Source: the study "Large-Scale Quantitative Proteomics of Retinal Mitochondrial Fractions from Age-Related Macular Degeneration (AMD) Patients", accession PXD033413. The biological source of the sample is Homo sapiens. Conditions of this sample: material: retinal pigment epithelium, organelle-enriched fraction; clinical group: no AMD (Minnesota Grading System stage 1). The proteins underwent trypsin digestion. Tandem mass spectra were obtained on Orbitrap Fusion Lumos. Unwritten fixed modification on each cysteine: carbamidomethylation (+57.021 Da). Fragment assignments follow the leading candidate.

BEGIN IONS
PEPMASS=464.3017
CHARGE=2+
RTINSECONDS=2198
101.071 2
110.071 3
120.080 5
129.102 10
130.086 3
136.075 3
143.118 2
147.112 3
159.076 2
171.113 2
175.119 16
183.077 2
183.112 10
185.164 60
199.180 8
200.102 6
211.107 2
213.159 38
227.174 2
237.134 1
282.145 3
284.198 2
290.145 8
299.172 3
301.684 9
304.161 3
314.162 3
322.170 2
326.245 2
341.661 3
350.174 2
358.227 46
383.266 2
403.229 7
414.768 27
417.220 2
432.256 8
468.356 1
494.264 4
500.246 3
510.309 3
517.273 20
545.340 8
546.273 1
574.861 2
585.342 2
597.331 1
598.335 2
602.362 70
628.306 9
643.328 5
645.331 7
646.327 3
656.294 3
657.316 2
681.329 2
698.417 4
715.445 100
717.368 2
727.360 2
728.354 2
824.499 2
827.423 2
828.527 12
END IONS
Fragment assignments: int LG-CO = 143.118 | int LG = 171.113 | y1 = 175.119 | a2 = 185.164 | int LL-CO = 199.180 | b2 = 213.159 | int LL = 227.174 | int LLG = 284.198 | y5^2 = 301.684 | y2 = 304.161 | b3 = 326.245 | y6^2 = 358.227 | b4 = 383.266 | y7^2 = 414.768 | y3 = 432.256 | y4 = 545.340 | y5 = 602.362 | y6-NH3 = 698.417 | y6 = 715.445 | y7 = 828.527
Candidate: VLLGLKER - 0.99
Mods: none | Molecular formula: C42H78N12O11 | Theoretical neutral mass: 926.5913 Da | Bond coverage: 7 of 7 | Species: Homo sapiens | Precursor neutral mass: 926.589 Da | Stretches of unproven order: none